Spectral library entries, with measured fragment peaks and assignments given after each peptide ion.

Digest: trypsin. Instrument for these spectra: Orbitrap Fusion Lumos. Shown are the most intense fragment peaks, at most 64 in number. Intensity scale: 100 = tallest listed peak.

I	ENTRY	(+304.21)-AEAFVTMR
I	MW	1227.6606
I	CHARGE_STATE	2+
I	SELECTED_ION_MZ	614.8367
"Ion m/z","height (%)","label"
"175.118","23","y1"
"201.123","2",""
"205.100","4",""
"226.826","12",""
"230.170","9",""
"233.095","3",""
"289.133","8","y2-NH3"
"305.214","5","cleaved tag"
"306.158","5","y2"
"336.176","2",""
"348.155","3","int. EAF"
"348.256","4","a1"
"376.251","8","b1"
"385.218","1",""
"388.288","2",""
"390.180","8","y3-NH3"
"404.282","2",""
"407.206","5","y3"
"421.212","1",""
"434.256","3",""
"449.206","2",""
"451.318","7",""
"462.260","4",""
"477.299","1","a2"
"491.278","2",""
"493.293","2",""
"505.293","10","b2"
"506.274","3","y4"
"508.302","2",""
"508.341","6",""
"566.275","2",""
"569.280","2",""
"576.330","26","b3"
"592.824","4",""
"605.831","4","prec-H2O²⁺"
"619.335","2",""
"639.355","2",""
"653.342","4","y5"
"668.349","2",""
"695.404","4","a4"
"723.398","34","b4"
"724.379","26","y6"
"745.342","2",""
"753.406","1",""
"809.431","3",""
"822.466","17","b5"
"853.421","8","y7"
"879.500","2",""
"905.504","7","b6-H2O"
"923.513","9","b6"
"924.459","5",""
"981.484","3",""
"996.494","3",""
"999.503","14",""
"1054.517","10",""
"1055.519","13",""
"1056.525","14",""
"1067.529","47",""
"1069.529","16",""
"1071.540","100",""
"1073.546","100",""
"1100.544","4",""
"1101.540","9",""
"1156.003","1",""
END
P(correct): 0.99

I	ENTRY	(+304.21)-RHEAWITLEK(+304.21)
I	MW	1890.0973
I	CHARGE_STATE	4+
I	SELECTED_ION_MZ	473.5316
"Ion m/z","height (%)","label"
"159.091","8","imm. W"
"187.144","5","int. IT-CO"
"215.138","4","int. IT"
"226.163","5","y1²⁺"
"226.822","12",""
"230.170","7",""
"243.133","2","int. LE"
"281.679","10","y2-H2O²⁺"
"299.691","1","b2²⁺"
"305.215","7","cleaved tag"
"319.517","7",""
"328.849","5","b5³⁺"
"355.699","4","b3-NH3²⁺"
"357.211","5",""
"364.212","11","b3²⁺"
"385.733","8",""
"391.217","6","b4-NH3²⁺"
"399.233","3",""
"399.730","34","b4²⁺"
"450.317","3",""
"451.319","62","y1"
"470.779","7",""
"478.772","47",""
"492.273","7",""
"492.770","100","b5²⁺"
"535.314","24",""
"549.312","45","b6²⁺"
"562.351","14","y2-H2O"
"577.825","16",""
"580.362","52","y2"
"590.830","71","b7-H2O²⁺"
"599.835","26","b7²⁺"
"634.366","2",""
"642.382","2",""
"647.374","3","y8²⁺"
"656.379","3","b8²⁺"
"657.429","1",""
"693.446","11","y3"
"727.413","2","b3"
"745.428","1",""
"781.427","3","b4-NH3"
"794.498","1","y4"
"798.452","7","b4"
"800.414","1",""
"801.416","2",""
"828.418","2",""
"830.416","2",""
"914.500","2",""
"942.499","2",""
"956.538","4","a5"
"984.534","10","b5"
"997.536","1",""
"998.541","2",""
"999.544","2",""
"1015.555","1",""
"1019.519","1",""
"1023.534","2",""
"1024.533","4",""
"1025.532","6",""
"1043.550","2",""
"1180.647","2","b7-H2O"
END
P(correct): 0.99

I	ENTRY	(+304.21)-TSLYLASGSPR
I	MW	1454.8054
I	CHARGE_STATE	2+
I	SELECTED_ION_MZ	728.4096
"Ion m/z","height (%)","label"
"211.757","2",""
"212.139","2",""
"226.810","2",""
"226.825","30",""
"230.170","5",""
"255.144","13","y2-NH3"
"272.171","7","y2"
"342.176","2","y3-NH3"
"385.221","3",""
"406.260","5","b1"
"416.223","3","y4"
"451.318","3",""
"493.290","2","b2"
"559.595","2",""
"574.295","3","y6"
"578.381","3","a3"
"580.361","2",""
"606.378","8","b3"
"696.365","2",""
"706.393","3",""
"713.402","4",""
"719.404","7","prec-H2O²⁺"
"745.478","3",""
"769.443","14","b4"
"804.275","2",""
"832.430","3","y8-H2O"
"850.438","4","y8"
"882.525","7","b5"
"953.559","7","b6"
"963.526","5","y9"
"1040.577","2","b7"
"1050.549","11","y10"
"1151.608","6",""
"1155.990","2",""
"1184.645","3","b9"
"1226.647","7",""
"1271.680","3",""
"1282.679","4",""
"1283.671","12",""
"1293.668","3",""
"1294.675","35",""
"1298.686","20",""
"1300.492","3",""
"1300.691","77",""
"1301.691","100",""
"1322.671","4",""
"1328.688","3",""
"1329.689","8",""
END
P(correct): 0.99

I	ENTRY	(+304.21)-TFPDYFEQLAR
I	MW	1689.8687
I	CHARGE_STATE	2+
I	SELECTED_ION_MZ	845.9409
"Ion m/z","height (%)","label"
"120.081","6","imm. F"
"175.119","10","y1"
"213.087","2","int. PD"
"226.821","16",""
"229.129","3","y2-NH3"
"230.170","8",""
"246.155","4","y2"
"277.118","3","int. FE"
"305.213","7","cleaved tag"
"342.214","2","y3-NH3"
"359.239","2","y3"
"362.235","4",""
"362.273","2",""
"376.149","4","int. PDY"
"378.267","5","a1"
"388.252","4",""
"406.262","27","b1"
"450.742","3",""
"464.737","3",""
"470.270","3","y4-NH3"
"487.296","16","y4"
"495.223","4",""
"523.215","3","int. FPDY"
"525.335","9","a2"
"535.317","3","b2-H2O"
"538.273","2",""
"553.330","17","b2"
"602.795","2",""
"616.335","3","y5"
"652.260","3","int. PDYFE"
"669.285","3",""
"745.385","2",""
"763.409","4","y6"
"765.408","27","b4"
"780.316","4","int. PDYFEQ"
"823.928","2",""
"836.936","9","prec-H2O²⁺"
"879.508","4",""
"893.407","2",""
"926.470","82","y7"
"928.471","14","b5"
"1024.470","3","y8-NH3"
"1041.495","3","y8"
"1047.548","2","a6"
"1075.534","7","b6"
"1121.526","2","y9-NH3"
"1125.654","2",""
"1138.550","37","y9"
"1204.586","9","b7"
"1285.617","22","y10"
"1332.642","7","b8"
"1386.671","8",""
"1443.681","3",""
"1461.703","14",""
"1489.748","2",""
"1492.729","3",""
"1516.730","6",""
"1517.729","9",""
"1518.726","16",""
"1529.736","32",""
"1533.746","54",""
"1535.754","67",""
"1536.753","100",""
"1564.750","7",""
END
P(correct): 0.99